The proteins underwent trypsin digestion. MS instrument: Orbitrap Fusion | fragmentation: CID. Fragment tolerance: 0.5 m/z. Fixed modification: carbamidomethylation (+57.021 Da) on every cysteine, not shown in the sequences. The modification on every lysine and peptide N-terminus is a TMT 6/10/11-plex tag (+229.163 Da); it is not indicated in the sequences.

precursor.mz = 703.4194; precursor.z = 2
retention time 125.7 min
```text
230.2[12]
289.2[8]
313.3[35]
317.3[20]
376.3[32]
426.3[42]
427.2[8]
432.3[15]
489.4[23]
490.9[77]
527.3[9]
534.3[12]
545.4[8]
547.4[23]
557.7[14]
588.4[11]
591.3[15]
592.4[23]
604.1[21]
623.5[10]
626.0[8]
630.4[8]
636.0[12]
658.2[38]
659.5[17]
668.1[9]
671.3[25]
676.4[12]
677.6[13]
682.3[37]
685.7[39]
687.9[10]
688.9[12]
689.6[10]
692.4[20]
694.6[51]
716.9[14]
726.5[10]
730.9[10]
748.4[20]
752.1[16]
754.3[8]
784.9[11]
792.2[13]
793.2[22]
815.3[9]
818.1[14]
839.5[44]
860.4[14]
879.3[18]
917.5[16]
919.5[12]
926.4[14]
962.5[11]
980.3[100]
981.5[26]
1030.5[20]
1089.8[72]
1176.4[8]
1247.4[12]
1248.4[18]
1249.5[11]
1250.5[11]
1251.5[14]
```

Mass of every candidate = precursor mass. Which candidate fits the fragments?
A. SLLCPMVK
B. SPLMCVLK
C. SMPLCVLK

Choice B, SPLMCVLK. Matching the b and y ions to the spectrum gives 6 for A, 13 for B and 11 for C.

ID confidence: firm
Fragment annotation: a_1+ at 289.2 | b_1+ at 317.3 | y_1+ at 376.3 | y_2+ at 489.4 | b_3+ at 527.3 | y_7++ at 545.4 | y_3+ at 588.4 | b_4+ at 658.2 | precursor-H2O++ at 694.6 | y_4+ at 748.4 | y_5+ at 879.3 | b_6+ at 917.5 | b_7+ at 1030.5 | y_7+ at 1089.8